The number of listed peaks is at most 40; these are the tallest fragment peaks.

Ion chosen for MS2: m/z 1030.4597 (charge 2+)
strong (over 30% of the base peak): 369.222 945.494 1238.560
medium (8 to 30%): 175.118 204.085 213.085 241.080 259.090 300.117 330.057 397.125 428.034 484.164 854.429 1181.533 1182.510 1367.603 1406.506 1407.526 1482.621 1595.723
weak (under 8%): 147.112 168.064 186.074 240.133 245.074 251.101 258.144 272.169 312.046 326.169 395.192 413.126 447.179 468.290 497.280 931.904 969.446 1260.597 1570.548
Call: ESTFLDEGPDDEQEVPPR
Posterior probability: 99%
Backbone bonds with an ion: 10 of 17 | Neutral mass: 2058.905 Da | Stretches of unproven order: E1-L5, P9-D10, E12-E14
Annotated peaks:
ion	m/z
y3+	369.222
y11+	1238.560
y1+	175.118
y12+	1367.603
y13+	1482.621
y10+	1181.533
b3-H2O+	300.117
internal PD	213.085
y7+	854.429
internal DE	245.074
b4-H2O+	447.179
y8+	969.446
y4+	468.290
internal EVP	326.169
y2+	272.169

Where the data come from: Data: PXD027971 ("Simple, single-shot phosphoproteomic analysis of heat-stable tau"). The study's record names Macaca mulatta and Rattus norvegicus. Cleavage enzyme: trypsin. Mass spectrometer: Q Exactive.